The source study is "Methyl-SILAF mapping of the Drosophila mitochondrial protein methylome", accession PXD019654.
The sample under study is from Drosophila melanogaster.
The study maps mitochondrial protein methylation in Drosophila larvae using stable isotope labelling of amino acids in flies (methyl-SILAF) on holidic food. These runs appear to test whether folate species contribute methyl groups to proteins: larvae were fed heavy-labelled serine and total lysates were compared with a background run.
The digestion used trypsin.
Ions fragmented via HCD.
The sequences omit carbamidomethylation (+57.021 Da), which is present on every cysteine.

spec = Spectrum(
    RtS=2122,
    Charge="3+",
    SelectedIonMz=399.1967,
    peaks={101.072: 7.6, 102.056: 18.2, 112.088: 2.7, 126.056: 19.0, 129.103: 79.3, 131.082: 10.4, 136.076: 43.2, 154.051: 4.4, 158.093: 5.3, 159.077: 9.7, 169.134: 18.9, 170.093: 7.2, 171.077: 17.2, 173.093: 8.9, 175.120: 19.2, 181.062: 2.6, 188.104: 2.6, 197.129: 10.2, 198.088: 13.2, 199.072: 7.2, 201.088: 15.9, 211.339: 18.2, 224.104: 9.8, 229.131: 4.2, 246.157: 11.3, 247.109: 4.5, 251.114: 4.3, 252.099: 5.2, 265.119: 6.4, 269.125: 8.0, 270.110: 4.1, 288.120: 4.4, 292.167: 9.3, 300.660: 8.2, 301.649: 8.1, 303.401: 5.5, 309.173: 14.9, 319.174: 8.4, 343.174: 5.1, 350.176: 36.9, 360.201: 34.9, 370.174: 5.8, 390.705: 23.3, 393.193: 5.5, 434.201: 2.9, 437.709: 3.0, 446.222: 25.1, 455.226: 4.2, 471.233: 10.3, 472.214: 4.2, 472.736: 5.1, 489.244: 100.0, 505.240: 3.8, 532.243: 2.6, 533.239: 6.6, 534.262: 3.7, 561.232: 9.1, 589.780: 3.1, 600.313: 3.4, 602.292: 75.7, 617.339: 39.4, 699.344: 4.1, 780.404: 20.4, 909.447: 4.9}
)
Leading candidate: QSAEYKENAR - 99%
Mods: none
Formula: C49H78N16O19
Precursor mass error: +4.5 ppm
Explained intensity: 58%
Bonds covered: 8 of 9
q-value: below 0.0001
Protein match: Probable methylcrotonoyl-CoA carboxylase beta chain, mitochondrial (Mccc2, Q9V9A7)
Taxon: Drosophila melanogaster
Residues whose order the peaks leave open: S2-A3
Annotation:
- 101.072: a1
- 102.056: imm E
- 112.088: imm R-NH3
- 131.082: int(SA-CO)
- 136.076: imm Y
- 158.093: y1-NH3
- 159.077: int(SA)
- 173.093: int(AE-CO)
- 175.120: y1
- 188.104: a2
- 198.088: b2-H2O
- 199.072: b2-NH3
- 201.088: int(AE)
- 229.131: y2-NH3
- 246.157: y2
- 269.125: b3-H2O
- 270.110: b3-NH3
- 288.120: int(SAE)
- 292.167: int(YK)
- 300.660: y5-NH3++
- 309.173: y5++
- 343.174: y3-NH3
- 360.201: y3
- 390.705: y6++
- 393.193: precursor-H2O+++
- 446.222: y7-H2O++
- 455.226: y7++
- 471.233: y4-H2O
- 472.214: y4-NH3
- 489.244: y4
- 534.262: y9++
- 561.232: b5-H2O
- 600.313: y5-NH3
- 617.339: y5
- 780.404: y6
- 909.447: y7
Further peaks fit a co-eluting peptide: VPPADGSR (2+, m/z 399.71): b2 197.129, y3 319.174, y4 434.201, y5 505.240, y6 602.292, y7 699.344